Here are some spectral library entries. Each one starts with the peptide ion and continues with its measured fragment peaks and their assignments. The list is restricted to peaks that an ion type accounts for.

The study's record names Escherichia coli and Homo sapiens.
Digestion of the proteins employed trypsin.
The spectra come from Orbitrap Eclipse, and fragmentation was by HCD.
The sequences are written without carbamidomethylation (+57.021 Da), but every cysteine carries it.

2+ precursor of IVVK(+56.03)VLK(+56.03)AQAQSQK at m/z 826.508
1057.600	100 (y9)
1156.667	94 (y10)
129.102	86 (y1-H2O)
213.160	78 (b2)
944.516	77 (y8)
760.396	72 (y7)
383.265	45 (internal VVK(+56.03))
185.165	45 (a2)
496.350	44 (b4)
689.358	44 (y6)
362.204	34 (y3)
561.300	33 (y5)
397.281	30 (internal K(+56.03)VL)
1340.786	28 (y11)
595.418	28 (b5)
147.113	20 (y1)
490.263	19 (y4)
1439.855	15 (y12)
Est. probability: 0.90

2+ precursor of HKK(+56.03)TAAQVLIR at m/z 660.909
1055.655	100 (y9)
871.535	48 (y8)
110.071	44 (H immonium)
266.161	31 (b2)
592.379	31 (y10++)
175.118	24 (y1)
432.271	19 (b3-H2O)
651.903	16 (prec-H2O++)
248.150	16 (b2-H2O)
770.487	15 (y7)
1183.748	12 (y10)
450.281	9 (b3)
699.450	7 (y6)
101.070	6 (Q immonium)
173.091	3 (internal TA)
288.202	3 (y2)
228.133	3 (internal QV)
313.223	3 (internal KK(+56.03))
460.769	3 (b8++)
155.081	3 (internal TA-H2O)
622.367	3 (b5)
920.529	3 (b8)
Est. probability: 0.90

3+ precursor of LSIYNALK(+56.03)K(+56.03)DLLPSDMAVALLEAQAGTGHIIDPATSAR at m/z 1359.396
602.325	100 (y6)
1296.661	26 (y26++)
502.196	13 (internal PSDMA)
1295.669	12 (y13)
1694.851	10 (y17)
1565.798	9 (y16)
484.276	9 (internal K(+56.03)K(+56.03)D)
1366.712	9 (y14)
601.265	8 (internal PSDMAV)
1494.770	8 (y15)
369.249	8 (internal K(+56.03)K(+56.03))
645.322	8 (b6-NH3)
413.239	8 (internal K(+56.03)DL)
1807.920	7 (y18)
644.341	7 (b6-H2O)
830.438	7 (y8)
1467.251	7 (y29++)
1353.196	6 (y27++)
597.361	6 (internal LK(+56.03)K(+56.03)D)
1559.313	6 (y30++)
1137.599	5 (y11)
717.353	5 (y7)
175.119	5 (y1)
943.516	5 (y9)
300.119	5 (internal PSD)
662.351	5 (b6)
298.212	5 (internal LK(+56.03))
431.158	4 (internal PSDM)
1371.779	4 (b11)
1258.709	4 (b10)
1080.578	4 (y10)
758.408	4 (b7-NH3)
1287.647	4 (y26-H2O++)
417.213	4 (y4-NH3)
296.197	4 (b3-H2O)
483.294	3 (internal NALK(+56.03))
299.172	3 (internal NAL)
333.188	3 (y3)
959.555	3 (b8)
434.238	3 (y4)
996.516	3 (y20++)
775.430	3 (b7)
Est. probability: 0.90

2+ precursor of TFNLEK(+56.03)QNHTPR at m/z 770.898
221.128	100 (a2)
272.172	94 (y2)
1065.544	77 (y8)
936.503	54 (y7)
373.219	46 (y3)
363.166	45 (b3)
1292.671	44 (y10)
752.380	43 (y6)
646.839	36 (y10++)
249.123	35 (b2)
175.119	35 (y1)
762.390	35 (prec-NH3++)
1178.626	32 (y9)
624.322	29 (y5)
200.139	19 (internal NL-CO)
510.279	19 (y4)
1048.529	18 (y8-H2O iso1)
120.080	18 (F immonium)
638.829	17 (y10-NH3++ iso1)
720.873	17 (y11++ iso1)
1047.529	16 (y8-H2O)
638.330	16 (y10-NH3++)
720.374	15 (y11++)
761.889	15 (prec-H2O++)
590.320	12 (y9++ iso1)
255.145	12 (y2-NH3)
1270.625	11 (b10 iso1)
262.119	11 (internal FN)
589.818	11 (y9++)
228.134	10 (internal NL)
110.071	10 (H immonium)
637.834	10 (y10-H2O++)
919.473	10 (y7-NH3)
1275.652	9 (y10-NH3)
1269.619	9 (b10)
Est. probability: 0.90

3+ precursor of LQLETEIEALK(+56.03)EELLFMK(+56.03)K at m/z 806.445
1093.596	100 (y8)
609.343	81 (y4)
242.150	69 (b2)
722.426	55 (y5)
462.274	49 (y3)
331.234	48 (y2)
1277.718	41 (y9)
835.510	37 (y6)
964.552	35 (y7)
1027.532	33 (b9)
1140.615	28 (b10)
443.214	26 (internal K(+56.03)EE)
314.171	24 (internal K(+56.03)E)
147.113	23 (y1)
639.363	19 (y9++)
714.368	19 (b6)
225.123	19 (b2-NH3)
827.455	18 (b7)
1390.801	18 (y10)
956.492	17 (b8)
473.225	16 (internal LETE)
120.081	16 (F immonium)
231.097	15 (internal ET)
427.254	14 (internal LK(+56.03)E)
355.235	14 (b3)
243.133	13 (internal LE)
129.102	13 (y1-H2O)
463.237	12 (internal FMK(+56.03))
259.092	12 (internal EE)
1075.590	11 (y8-H2O)
298.213	11 (internal LK(+56.03))
372.178	11 (internal EIE)
1009.521	10 (b9-H2O)
316.169	10 (internal MK(+56.03))
484.277	10 (b4)
567.317	10 (b5-H2O)
498.292	9 (internal EALK(+56.03))
227.175	9 (internal LL)
199.181	9 (internal LL-CO)
585.325	9 (b5)
Est. probability: 0.90